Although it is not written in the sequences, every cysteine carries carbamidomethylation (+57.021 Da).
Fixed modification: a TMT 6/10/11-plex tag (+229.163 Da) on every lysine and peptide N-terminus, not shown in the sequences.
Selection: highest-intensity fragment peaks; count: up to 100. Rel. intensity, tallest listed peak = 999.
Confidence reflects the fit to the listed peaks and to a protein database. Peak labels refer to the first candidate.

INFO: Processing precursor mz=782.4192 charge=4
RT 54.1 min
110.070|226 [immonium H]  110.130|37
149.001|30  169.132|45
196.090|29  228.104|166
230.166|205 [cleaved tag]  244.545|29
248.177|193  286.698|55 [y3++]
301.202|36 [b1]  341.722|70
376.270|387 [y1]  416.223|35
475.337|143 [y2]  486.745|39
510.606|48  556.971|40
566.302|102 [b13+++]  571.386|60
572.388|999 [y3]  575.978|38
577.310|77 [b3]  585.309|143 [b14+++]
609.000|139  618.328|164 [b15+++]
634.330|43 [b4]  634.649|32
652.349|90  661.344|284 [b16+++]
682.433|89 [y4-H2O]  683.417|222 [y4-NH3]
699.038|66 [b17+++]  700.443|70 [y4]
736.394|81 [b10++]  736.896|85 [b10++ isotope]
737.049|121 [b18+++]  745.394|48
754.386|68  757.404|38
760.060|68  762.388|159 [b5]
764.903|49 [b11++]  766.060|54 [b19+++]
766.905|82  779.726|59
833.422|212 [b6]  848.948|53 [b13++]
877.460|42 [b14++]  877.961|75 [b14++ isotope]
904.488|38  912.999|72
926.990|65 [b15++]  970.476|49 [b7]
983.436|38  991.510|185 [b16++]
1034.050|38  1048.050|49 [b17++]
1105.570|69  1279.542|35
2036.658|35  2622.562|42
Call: AFEGQAHSGKGPAGVELNSMQPVK
Match confidence: confident
Mods: only the fixed ones; Theoretical neutral mass: 3125.6900 Da; Precursor error: -13.5 ppm; Share of listed intensity explained: 71%; Protein match: Solute carrier family 2, facilitated glucose transporter member 3 (Slc2a3, P32037); Position in protein: 464-487

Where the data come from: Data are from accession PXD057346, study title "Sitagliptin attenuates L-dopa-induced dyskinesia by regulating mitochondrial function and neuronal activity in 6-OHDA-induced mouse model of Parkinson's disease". Sampled organism(s): Mus musculus. Sample details: run type: fraction series; material: striatum; mixed conditions: vehicle + L-dopa and sitagliptin + L-dopa; fraction: fraction 07. The protein sample was treated with trypsin for digestion. Mass spectrometer Orbitrap Exploris 240, fragmentation HCD.